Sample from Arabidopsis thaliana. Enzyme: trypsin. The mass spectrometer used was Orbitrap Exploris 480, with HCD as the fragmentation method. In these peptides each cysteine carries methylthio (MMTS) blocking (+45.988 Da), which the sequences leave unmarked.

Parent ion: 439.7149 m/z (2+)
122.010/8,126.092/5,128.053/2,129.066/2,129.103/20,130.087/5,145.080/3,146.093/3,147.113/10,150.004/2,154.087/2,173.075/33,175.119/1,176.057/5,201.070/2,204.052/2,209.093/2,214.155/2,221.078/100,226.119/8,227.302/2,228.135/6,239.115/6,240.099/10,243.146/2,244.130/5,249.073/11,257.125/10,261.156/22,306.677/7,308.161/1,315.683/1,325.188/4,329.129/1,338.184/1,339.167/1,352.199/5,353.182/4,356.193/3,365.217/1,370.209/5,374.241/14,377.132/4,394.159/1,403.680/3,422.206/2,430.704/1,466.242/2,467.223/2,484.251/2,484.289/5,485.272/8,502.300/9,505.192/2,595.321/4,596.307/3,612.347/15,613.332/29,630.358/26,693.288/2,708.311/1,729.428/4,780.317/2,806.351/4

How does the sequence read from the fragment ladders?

The neutral mass calculated from the precursor m/z 439.7149 and charge 2+ is 877.415 Da.

For the y series, read from the C-terminus and start from water plus a proton (19.018):
y1 147.113: +128.095 = K
y2 261.156: +114.043 = N
y3 374.241: +113.085 = L/I
y4 502.300: +128.059 = Q
y5 630.358: +128.058 = Q
y6 729.428: +99.070 = V
From the final y ion to the full peptide (MH+): 148.99 = C(+45.99)

Series: b; read from: N-terminus; start: a proton (1.007):
b2 249.073: +248.066 = perhaps C(+45.99) + V, or M(+15.99) + T (order unknown)
b3 377.132: +128.059 = Q
b4 505.192: +128.060 = Q
Gap between the last b ion and the whole peptide (MH+, less water): 355.22 = a gap, not read here

The sequence assigned to this spectrum is CVQQINK, and its computed mass is 877.415 Da. Note that the steps do not separate L from I.

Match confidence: secure
Fragment annotation:
122.010 → a1
129.103 → y1-H2O
130.087 → y1-NH3
147.113 → y1
221.078 → a2
228.135 → internal VQ
243.146 → y2-H2O
244.130 → y2-NH3
249.073 → b2
257.125 → internal QQ
261.156 → y2
315.683 → y5^2
356.193 → internal VQQ
365.217 → y6^2
370.209 → internal QQI
374.241 → y3
377.132 → b3
484.251 → internal QQIN
484.289 → y4-H2O
485.272 → y4-NH3
502.300 → y4
505.192 → b4
613.332 → y5-NH3
630.358 → y5
729.428 → y6